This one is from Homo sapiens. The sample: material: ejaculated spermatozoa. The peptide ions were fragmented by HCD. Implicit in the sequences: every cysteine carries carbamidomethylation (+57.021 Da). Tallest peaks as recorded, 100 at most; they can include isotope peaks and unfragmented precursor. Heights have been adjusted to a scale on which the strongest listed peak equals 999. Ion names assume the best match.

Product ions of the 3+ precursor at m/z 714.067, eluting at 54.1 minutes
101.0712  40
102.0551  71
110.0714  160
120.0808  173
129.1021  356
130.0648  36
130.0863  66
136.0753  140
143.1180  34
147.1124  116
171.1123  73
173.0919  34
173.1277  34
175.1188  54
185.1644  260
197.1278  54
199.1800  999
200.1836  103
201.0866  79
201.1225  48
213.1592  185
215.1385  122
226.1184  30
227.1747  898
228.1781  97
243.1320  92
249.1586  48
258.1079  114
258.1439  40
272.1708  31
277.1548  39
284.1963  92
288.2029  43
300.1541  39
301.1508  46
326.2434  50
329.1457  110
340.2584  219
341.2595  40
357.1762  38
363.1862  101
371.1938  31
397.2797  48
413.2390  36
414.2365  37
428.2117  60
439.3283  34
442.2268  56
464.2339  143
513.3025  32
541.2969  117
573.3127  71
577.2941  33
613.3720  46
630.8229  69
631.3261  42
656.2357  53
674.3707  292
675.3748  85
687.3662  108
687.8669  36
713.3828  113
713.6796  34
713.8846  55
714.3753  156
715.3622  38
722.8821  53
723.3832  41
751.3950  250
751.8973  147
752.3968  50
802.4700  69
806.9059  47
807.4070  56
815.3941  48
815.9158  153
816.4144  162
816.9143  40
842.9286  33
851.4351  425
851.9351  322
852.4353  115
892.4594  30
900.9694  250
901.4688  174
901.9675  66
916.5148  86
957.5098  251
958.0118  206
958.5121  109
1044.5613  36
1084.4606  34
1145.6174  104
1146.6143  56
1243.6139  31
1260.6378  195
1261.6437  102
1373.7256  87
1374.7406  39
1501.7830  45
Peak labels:
101.0712 → imm(Q)
102.0551 → imm(E)
129.1021 → y1-H2O
130.0863 → y1-NH3
143.1180 → internal-VA-CO
147.1124 → y1
171.1123 → internal-VA
173.0919 → y3-H2O++
185.1644 → internal-IV-CO
197.1278 → internal-IT-H2O
199.1800 → a2
200.1836 → a2 isotope
201.0866 → internal-AE
213.1592 → internal-IV
215.1385 → internal-IT
227.1747 → b2
228.1781 → b2 isotope
258.1079 → internal-AEG
258.1439 → y2-H2O
284.1963 → internal-IVA
300.1541 → internal-VAE
326.2434 → internal-IIV
329.1457 → internal-AEGA
340.2584 → b3
341.2595 → b3 isotope
357.1762 → internal-VAEG
363.1862 → y3
371.1938 → internal-EGAI
397.2797 → internal-IIVA
413.2390 → internal-IVAE
439.3283 → b4
464.2339 → y4
573.3127 → y10++
630.8229 → y11++
631.3261 → y11++ isotope
674.3707 → y6
675.3748 → y6 isotope
687.3662 → y12++
687.8669 → y12++ isotope
722.8821 → y13++
723.3832 → y13++ isotope
751.3950 → y14++
751.8973 → y14++ isotope
752.3968 → y14++ 2nd isotope
802.4700 → y7
806.9059 → y15-H2O++
807.4070 → y15-NH3++
815.9158 → y15++
816.4144 → y15++ isotope
816.9143 → y15++ 2nd isotope
842.9286 → y16-NH3++
851.4351 → y16++
851.9351 → y16++ isotope
852.4353 → y16++ 2nd isotope
900.9694 → y17++
901.4688 → y17++ isotope
901.9675 → y17++ 2nd isotope
916.5148 → y8
957.5098 → y18++
958.0118 → y18++ isotope
958.5121 → y18++ 2nd isotope
1044.5613 → y9
1145.6174 → y10
1146.6143 → y10 isotope
1243.6139 → y11-NH3
1260.6378 → y11
1261.6437 → y11 isotope
1373.7256 → y12
1374.7406 → y12 isotope
1501.7830 → y14
Candidate peptides:
  IIIVAEGAIDTQNKPITSEK 99%
Formula: C94H162N24O32 | Protein: ATP-dependent 6-phosphofructokinase, platelet type (PFKP, Q01813) | Measured neutral mass: 2139.179 Da | Order taken from the database: P15-I16, S18-E19